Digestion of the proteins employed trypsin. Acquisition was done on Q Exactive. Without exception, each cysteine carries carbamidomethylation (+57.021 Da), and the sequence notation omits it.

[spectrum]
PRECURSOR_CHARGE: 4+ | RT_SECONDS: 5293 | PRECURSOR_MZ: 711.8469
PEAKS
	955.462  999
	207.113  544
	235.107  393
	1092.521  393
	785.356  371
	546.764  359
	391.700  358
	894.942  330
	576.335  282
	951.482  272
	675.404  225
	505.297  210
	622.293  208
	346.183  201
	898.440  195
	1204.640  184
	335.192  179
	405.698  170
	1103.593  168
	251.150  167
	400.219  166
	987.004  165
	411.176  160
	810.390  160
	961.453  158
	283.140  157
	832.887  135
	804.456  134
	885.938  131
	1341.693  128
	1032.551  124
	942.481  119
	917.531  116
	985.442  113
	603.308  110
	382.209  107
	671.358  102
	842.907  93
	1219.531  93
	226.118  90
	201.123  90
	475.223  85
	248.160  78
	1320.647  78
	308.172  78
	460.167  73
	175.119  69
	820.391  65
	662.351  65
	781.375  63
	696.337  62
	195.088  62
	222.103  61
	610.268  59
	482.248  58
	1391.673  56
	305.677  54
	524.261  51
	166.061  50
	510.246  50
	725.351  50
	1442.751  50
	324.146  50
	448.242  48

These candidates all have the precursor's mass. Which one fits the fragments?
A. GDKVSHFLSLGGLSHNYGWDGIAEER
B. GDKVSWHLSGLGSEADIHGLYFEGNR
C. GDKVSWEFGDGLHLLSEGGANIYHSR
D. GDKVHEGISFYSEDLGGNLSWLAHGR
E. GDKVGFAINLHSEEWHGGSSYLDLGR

B; GDKVSWHLSGLGSEADIHGLYFEGNR. Series b and y, matched ions: 2 for A, 19 for B, 3 for C, 4 for D and 2 for E.

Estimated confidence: 99%
Marked peaks: {"175.119": "y1", "346.183": "y3", "475.223": "y4", "622.293": "y5", "785.356": "y6", "898.440": "y7", "955.462": "y8", "1092.521": "y9", "546.764": "y9^2+", "603.308": "y10^2+", "1320.647": "y11", "1391.673": "y12", "696.337": "y12^2+", "832.887": "y15^2+", "961.453": "y18^2+", "400.219": "b4", "810.390": "b7", "405.698": "b7^2+", "820.391": "b16^2+", "283.140": "b3-H2O", "382.209": "b4-H2O", "195.088": "int(HG)", "201.123": "int(LS)", "251.150": "int(HL)", "308.172": "int(IHG)", "324.146": "int(WH)", "411.176": "int(SWH)", "510.246": "int(VSWH)", "524.261": "int(SWHL)"}
Looks chimeric with: YALSQMTHTADLEVAGLSTK/3 at m/z 712.69, with b2 235.107, y2 248.160, y3 335.192, y5 505.297, y6 576.335, y7 675.404, y9 917.531, y10 1032.551, y11 1103.593, y12 1204.640, y13 1341.693, y14 1442.751